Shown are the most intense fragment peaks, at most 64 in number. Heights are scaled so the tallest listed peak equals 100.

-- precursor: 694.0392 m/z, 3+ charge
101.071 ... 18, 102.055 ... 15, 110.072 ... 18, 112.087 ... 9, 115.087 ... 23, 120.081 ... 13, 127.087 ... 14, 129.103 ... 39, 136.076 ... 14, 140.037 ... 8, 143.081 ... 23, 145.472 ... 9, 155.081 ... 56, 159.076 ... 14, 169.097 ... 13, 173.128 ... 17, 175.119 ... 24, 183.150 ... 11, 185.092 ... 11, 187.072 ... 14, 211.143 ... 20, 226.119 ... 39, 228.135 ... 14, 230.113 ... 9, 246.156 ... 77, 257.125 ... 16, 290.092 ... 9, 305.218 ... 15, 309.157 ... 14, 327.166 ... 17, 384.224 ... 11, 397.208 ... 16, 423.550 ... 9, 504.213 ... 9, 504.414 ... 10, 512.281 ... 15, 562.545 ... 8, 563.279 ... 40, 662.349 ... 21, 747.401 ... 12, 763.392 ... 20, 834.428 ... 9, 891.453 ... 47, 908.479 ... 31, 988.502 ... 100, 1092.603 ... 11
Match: VGVQQPLGELAPGATVTTDAR
Confidence: 99%
Modified residues: none
Molecular formula: C89H150N26O31
Calculated mass: 2079.0960 Da
Intensity explained: 77%
Backbone bonds with an ion: 11 of 20
Protein match: Membrane protein insertase YidC (yidC, Q0K5C1)
Residues: 296-316
Neutral mass: 2079.096 Da
Order taken from the database: V1-Q4, P6-E9, L10-A11, T17-D19
Peak labels: 175.119 y1 +R, 246.156 y2 +A, 563.279 y5 +TTD, 662.349 y6 +V, 763.392 y7 +T, 834.428 y8 +A, 891.453 y9 +G, 988.502 y10 +P, 384.224 b4, 512.281 b5 +Q, 908.479 b9, 1092.603 b11 +LA, 129.103 a2, 127.087 internal PG-CO, 155.081 internal PG, 159.076 internal GE-CO, 169.097 internal AP, 183.150 internal PL-CO, 187.072 internal GE, 211.143 internal PL, 226.119 internal QP, 228.135 internal VQ, 230.113 internal GAT, 257.125 internal QQ, 327.166 internal PGAT, 397.208 internal PLGE, 101.071 Imm-Q, 102.055 Imm-E, 112.087 Imm-R-NH3

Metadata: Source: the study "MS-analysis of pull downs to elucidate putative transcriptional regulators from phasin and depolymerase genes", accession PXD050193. Species sampled: Cupriavidus necator H16. The sample was digested using trypsin. The mass spectrometer used for acquisition was Q Exactive HF. Note that fragments of known charge are reported as if singly charged.